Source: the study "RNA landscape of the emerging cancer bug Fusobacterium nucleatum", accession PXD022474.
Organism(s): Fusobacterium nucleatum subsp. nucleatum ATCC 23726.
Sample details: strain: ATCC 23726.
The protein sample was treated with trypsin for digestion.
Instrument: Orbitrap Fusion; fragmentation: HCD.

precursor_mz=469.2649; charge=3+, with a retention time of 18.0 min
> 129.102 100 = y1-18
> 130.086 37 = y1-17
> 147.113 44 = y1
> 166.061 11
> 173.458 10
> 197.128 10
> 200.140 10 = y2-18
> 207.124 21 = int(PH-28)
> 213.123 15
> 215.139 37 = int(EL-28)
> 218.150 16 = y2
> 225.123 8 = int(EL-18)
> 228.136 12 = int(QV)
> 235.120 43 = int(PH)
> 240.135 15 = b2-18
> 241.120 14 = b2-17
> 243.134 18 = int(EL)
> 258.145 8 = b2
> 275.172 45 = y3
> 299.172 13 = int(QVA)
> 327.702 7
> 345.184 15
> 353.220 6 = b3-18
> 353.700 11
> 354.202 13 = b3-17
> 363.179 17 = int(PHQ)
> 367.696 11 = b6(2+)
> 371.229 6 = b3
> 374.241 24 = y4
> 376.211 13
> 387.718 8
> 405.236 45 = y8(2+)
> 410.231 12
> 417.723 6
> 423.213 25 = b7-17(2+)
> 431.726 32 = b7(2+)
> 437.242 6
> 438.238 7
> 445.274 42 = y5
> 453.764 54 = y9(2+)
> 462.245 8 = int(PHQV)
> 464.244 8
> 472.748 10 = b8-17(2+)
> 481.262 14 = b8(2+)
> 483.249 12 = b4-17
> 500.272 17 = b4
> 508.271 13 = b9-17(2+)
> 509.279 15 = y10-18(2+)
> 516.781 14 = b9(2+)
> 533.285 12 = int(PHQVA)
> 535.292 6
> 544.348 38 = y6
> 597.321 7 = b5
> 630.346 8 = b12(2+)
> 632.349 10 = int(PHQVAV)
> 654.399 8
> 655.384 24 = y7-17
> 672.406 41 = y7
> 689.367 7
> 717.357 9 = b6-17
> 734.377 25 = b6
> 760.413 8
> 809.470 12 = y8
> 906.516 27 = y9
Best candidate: KELEPHQVAVGAK 0.99
PTMs: none; Bond coverage: 11 of 12; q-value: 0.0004; Organism: Fusobacterium nucleatum; Precursor neutral mass: 1404.773 Da